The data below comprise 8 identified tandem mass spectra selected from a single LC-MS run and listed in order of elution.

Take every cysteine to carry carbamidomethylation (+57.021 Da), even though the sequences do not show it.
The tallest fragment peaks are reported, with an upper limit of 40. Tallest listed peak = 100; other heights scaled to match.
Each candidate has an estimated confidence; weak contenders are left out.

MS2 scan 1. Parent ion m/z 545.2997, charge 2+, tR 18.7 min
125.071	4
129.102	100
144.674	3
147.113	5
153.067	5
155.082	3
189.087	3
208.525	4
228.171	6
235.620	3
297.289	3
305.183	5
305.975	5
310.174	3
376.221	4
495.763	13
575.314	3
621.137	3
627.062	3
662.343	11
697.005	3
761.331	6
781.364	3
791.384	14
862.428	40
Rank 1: VKAESAQASAK (prob. 99%)
Peak identities:
* 129.102 = y1-H2O
* 862.428 = y9
* 791.384 = y8
* 495.763 = y10++
* 662.343 = y7
* 228.171 = b2
* 147.113 = y1
* 305.183 = y3
* 376.221 = y4
* 575.314 = y6

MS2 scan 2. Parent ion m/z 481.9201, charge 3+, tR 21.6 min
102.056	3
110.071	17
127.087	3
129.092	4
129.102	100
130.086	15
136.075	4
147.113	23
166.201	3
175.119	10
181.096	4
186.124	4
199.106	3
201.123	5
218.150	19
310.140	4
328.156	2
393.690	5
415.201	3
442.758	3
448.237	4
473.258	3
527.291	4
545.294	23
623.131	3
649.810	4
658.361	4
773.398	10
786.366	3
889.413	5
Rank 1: KQGDGGKDLPTEAK (prob. 90%)
Peak identities:
* 129.102 = y1-H2O
* 545.294 = y5
* 147.113 = y1
* 218.150 = y2
* 130.086 = y1-NH3
* 773.398 = y7
* 393.690 = b8++
* 201.123 = y2-NH3
* 527.291 = y5-H2O
* 649.810 = y13-NH3++
* 448.237 = y4
* 102.056 = imm(E)
* 786.366 = b8

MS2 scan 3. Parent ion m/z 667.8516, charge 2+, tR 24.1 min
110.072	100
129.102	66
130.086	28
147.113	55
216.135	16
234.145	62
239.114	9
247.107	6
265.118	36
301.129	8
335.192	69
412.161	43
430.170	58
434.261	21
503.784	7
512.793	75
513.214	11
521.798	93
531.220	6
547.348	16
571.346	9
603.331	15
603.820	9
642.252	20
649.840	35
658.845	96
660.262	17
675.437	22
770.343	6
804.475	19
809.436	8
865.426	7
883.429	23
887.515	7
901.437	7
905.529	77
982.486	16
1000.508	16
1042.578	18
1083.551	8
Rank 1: EYHTEKLVTSK (prob. 99%)
Peak identities:
* 110.072 = imm(H)
* 658.845 = precursor-H2O++
* 521.798 = y9++
* 905.529 = y8
* 512.793 = y9-H2O++
* 335.192 = y3
* 129.102 = y1-H2O
* 234.145 = y2
* 430.170 = b3
* 147.113 = y1
* 412.161 = b3-H2O
* 265.118 = a2
* 130.086 = y1-NH3
* 883.429 = b7-H2O
* 675.437 = y6
* 434.261 = y4
* 642.252 = b5-H2O
* 804.475 = y7
* 1042.578 = y9
* 660.262 = b5
* 982.486 = b8-H2O
* 547.348 = y5
* 216.135 = y2-H2O
* 1000.508 = b8
* 603.331 = y10++
* 513.214 = b4-H2O
* 239.114 = internal-HT
* 301.129 = internal-YH
* 1083.551 = b9-H2O
* 901.437 = b7
* 887.515 = y8-H2O
* 770.343 = b6-H2O
* 531.220 = b4

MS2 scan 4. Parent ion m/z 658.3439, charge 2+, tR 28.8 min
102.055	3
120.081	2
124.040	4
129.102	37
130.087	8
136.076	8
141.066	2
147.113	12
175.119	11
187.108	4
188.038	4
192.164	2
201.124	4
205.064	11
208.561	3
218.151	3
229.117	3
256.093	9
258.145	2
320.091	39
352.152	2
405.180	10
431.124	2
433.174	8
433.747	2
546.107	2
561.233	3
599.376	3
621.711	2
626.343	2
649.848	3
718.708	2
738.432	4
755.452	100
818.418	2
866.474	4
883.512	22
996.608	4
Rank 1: GM(ox)DLQPGNALKR (prob. 90%)
Peak identities:
* 755.452 = y7
* 320.091 = b3
* 883.512 = y8
* 175.119 = y1
* 205.064 = b2
* 405.180 = a4
* 256.093 = b3-CH4SO
* 433.174 = b4
* 738.432 = y7-NH3
* 201.124 = internal-DL-CO
* 561.233 = b5
* 229.117 = internal-DL
* 626.343 = precursor-CH4SO++
* 433.747 = y8-NH3++
* 141.066 = b2-CH4SO

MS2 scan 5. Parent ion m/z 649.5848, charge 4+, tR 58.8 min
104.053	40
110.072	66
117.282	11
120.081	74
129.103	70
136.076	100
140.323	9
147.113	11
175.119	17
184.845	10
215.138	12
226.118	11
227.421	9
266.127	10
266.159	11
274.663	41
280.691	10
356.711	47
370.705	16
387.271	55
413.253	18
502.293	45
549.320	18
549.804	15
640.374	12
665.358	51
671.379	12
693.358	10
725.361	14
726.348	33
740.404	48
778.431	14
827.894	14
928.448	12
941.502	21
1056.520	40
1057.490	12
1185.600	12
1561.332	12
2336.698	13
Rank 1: HKVDFLIENDAEKDYLYDVLR (prob. 90%)
Peak identities:
* 136.076 = imm(Y)
* 120.081 = imm(F)
* 110.072 = imm(H)
* 387.271 = y3
* 665.358 = y5
* 740.404 = b6
* 502.293 = y4
* 1056.520 = y8
* 941.502 = y7
* 175.119 = y1
* 370.705 = b6++
* 778.431 = y6
* 827.894 = b14++
* 928.448 = y15++
* 266.159 = b2

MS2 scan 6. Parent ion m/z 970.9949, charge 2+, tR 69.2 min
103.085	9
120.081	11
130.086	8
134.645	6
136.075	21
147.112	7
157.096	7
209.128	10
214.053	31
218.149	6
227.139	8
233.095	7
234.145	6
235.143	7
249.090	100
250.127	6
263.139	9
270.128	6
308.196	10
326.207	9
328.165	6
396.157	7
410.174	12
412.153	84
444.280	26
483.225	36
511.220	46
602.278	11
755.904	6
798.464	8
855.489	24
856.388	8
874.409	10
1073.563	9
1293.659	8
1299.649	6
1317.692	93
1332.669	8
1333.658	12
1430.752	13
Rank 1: TM(ox)YVIPFSMGPLGSPLSK (prob. 99%)
Peak identities:
* 249.090 = b2
* 1317.692 = y13
* 412.153 = b3
* 511.220 = b4
* 483.225 = a4
* 444.280 = y4
* 855.489 = y9
* 136.075 = imm(Y)
* 1430.752 = y14
* 410.174 = internal-M(ox)YV
* 120.081 = imm(F)
* 1073.563 = y11
* 263.139 = internal-YV
* 798.464 = y8
* 130.086 = y1-NH3
* 147.112 = y1
* 235.143 = internal-YV-CO
* 234.145 = y2

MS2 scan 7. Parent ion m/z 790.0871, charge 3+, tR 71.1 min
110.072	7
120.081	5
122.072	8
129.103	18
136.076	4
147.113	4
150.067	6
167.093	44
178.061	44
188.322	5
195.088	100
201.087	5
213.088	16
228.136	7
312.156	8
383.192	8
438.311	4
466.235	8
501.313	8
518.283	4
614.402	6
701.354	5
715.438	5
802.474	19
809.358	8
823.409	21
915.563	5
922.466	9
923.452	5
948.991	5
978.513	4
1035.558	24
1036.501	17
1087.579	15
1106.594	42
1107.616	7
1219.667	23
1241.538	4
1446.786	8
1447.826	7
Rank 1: GHPDVATMLNILALVYRDQNK (prob. 90%)
Peak identities:
* 195.088 = b2
* 167.093 = a2
* 1106.594 = y9
* 1035.558 = y8
* 1219.667 = y10
* 823.409 = y6
* 129.103 = y1-H2O
* 1036.501 = b10
* 213.088 = internal-PD
* 1087.579 = y19++
* 922.466 = y7
* 312.156 = internal-PDV
* 809.358 = b8
* 383.192 = internal-PDVA
* 1446.786 = b14
* 228.136 = internal-LN
* 110.072 = imm(H)
* 518.283 = y8++
* 147.113 = y1
* 136.076 = imm(Y)
Another precursor seems to contribute: KPLVIIAEDVDGEALSTLVLNR (3+, m/z 789.12): b4 438.311, y4 501.313, y5 614.402, y7 802.474, y8 915.563

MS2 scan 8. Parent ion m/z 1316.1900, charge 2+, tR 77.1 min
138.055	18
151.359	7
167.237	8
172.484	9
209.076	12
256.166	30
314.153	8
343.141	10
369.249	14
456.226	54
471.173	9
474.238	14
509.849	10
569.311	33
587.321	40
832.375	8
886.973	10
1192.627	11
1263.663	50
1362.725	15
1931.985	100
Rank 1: AAILSMLPEEDVVATNENVVTLFR (prob. 90%)
Peak identities:
* 1931.985 = y17
* 1263.663 = y11
* 587.321 = b6
* 569.311 = b6-H2O
* 256.166 = b3
* 1362.725 = y12
* 369.249 = b4
* 1192.627 = y10
* 471.173 = internal-PEED

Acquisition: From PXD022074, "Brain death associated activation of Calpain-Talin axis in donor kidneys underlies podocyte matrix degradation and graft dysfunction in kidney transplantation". Origin (species): Homo sapiens. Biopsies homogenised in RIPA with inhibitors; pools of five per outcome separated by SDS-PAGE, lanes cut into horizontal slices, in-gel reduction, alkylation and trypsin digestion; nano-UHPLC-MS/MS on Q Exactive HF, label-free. Sample conditions: run type: fraction series; material: kidney cortex biopsy, pooled; fraction: gel slice 11. Digestion of the proteins employed trypsin. Run on Q Exactive HF.